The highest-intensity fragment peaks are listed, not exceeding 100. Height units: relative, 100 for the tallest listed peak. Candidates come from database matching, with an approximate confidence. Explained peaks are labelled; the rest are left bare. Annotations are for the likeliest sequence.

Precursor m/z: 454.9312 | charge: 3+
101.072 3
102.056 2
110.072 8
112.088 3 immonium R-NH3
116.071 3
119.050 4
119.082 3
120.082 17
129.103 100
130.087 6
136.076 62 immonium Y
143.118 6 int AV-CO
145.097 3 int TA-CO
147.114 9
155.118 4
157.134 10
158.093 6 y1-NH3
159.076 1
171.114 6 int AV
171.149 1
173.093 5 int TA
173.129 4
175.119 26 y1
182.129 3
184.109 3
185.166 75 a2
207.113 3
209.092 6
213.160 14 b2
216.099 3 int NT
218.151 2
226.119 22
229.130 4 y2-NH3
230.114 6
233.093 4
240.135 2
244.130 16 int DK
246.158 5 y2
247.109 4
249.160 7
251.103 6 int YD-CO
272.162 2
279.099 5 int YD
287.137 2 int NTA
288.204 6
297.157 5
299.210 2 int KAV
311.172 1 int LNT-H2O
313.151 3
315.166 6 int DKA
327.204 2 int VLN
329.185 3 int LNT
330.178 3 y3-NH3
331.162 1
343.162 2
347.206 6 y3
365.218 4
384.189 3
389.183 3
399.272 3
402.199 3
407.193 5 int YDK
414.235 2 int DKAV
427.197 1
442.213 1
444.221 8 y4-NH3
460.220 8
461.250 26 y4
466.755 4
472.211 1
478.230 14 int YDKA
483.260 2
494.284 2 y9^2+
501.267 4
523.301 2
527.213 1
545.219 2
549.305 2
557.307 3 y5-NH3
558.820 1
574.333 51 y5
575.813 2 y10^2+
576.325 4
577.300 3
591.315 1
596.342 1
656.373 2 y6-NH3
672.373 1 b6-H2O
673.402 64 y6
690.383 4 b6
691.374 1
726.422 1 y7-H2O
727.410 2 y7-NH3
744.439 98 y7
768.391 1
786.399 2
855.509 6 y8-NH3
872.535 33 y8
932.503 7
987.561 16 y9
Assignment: VIYDKAVLNTAR (prob. 99%)
Monoisotopic mass: 1361.7667 Da | Precursor neutral mass: 1361.772 Da
Probably co-isolated: TQTAVVVAIGDDKEKIK, 4+, precursor 454.51. Ions: y1 147.114 | b2 230.114 | b3 331.162 | b4 402.199 | b5 501.267 | y8 932.503

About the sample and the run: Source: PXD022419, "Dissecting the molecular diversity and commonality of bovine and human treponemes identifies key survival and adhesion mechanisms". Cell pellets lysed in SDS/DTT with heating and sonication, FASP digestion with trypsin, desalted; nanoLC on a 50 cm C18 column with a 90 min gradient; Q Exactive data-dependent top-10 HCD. Recorded for this sample: material: cell pellet. Digestion enzyme: trypsin. Data acquired on Q Exactive.